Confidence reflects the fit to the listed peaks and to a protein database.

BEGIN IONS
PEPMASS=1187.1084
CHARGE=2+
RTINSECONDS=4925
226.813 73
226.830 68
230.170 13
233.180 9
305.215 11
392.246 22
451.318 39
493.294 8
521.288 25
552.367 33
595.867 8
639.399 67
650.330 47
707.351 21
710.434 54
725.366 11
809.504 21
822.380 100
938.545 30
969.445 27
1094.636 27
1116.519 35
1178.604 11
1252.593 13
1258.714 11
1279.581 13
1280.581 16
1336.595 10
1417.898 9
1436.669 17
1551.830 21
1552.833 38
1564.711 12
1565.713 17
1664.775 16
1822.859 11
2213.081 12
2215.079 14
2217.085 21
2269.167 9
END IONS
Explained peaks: 451.32: y1 +K[TMTpro], 552.37: y2 +T, 639.40: y3 +S, 710.43: y4 +A, 809.50: y5 +V, 938.55: y6 +E, 1094.64: y8 +GV, 1551.83: y11 +FFY, 392.25: b1 +[TMTpro]-S, 521.29: b2 +E, 650.33: b3 +E, 707.35: b4 +G, 822.38: b5 +N[Deamidated], 969.45: b6 +F, 1116.52: b7 +F, 1279.58: b8 +Y, 1336.60: b9 +G, 1564.71: b11 +VE, 493.29: a2, 1178.60: parent-NH3(2+), 305.22: cleaved tag, 1280.58: b8 13C, 1552.83: y11 13C, 1565.71: b11 13C
Interpretation: [TMTpro]-SEEGN[Deamidated]FFYGVEVASTK[TMTpro]
How sure: 99%
Formula: C95[13C]14H163N19[15N]4O35; Theoretical neutral mass: 2372.2033 Da; Error: -0.4 ppm; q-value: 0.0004; Precursor neutral mass: 2372.202 Da

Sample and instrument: Enzymatic digestion was performed using trypsin. MS instrument: Orbitrap Fusion Lumos.